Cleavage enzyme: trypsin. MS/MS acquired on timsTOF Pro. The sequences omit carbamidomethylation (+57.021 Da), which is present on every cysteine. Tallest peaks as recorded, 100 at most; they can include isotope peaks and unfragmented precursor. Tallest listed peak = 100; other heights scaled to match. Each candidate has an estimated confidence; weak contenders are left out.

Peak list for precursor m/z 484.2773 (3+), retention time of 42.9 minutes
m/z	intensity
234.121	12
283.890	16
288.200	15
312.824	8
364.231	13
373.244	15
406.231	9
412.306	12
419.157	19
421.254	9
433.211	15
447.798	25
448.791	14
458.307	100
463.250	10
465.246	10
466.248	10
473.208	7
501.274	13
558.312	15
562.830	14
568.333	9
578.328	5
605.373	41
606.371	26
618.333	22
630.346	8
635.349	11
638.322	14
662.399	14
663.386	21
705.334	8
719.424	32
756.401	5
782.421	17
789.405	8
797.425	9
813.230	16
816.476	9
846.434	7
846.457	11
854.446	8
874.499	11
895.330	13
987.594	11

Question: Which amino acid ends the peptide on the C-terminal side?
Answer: Arginine, written R.

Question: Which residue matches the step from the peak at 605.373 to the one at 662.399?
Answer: They sit 57.026 apart, and that matches glycine (G) (residue mass 57.021).

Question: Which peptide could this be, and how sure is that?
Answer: DVLHIGPGGFGLLR
P(correct): 99%

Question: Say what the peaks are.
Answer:
y2: 288.20
LHI internal: 364.23
LHIG internal: 421.25
y4: 458.31
b4: 465.25
b5: 578.33
y5: 605.37
y5 13C: 606.37
b6: 635.35
y6: 662.40
y7: 719.42
y8: 816.48
b9: 846.46

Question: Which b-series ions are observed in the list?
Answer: b4, b5, b6 and b9.

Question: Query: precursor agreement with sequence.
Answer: That is an error of +0.6 ppm, since the calculated m/z is 484.2770.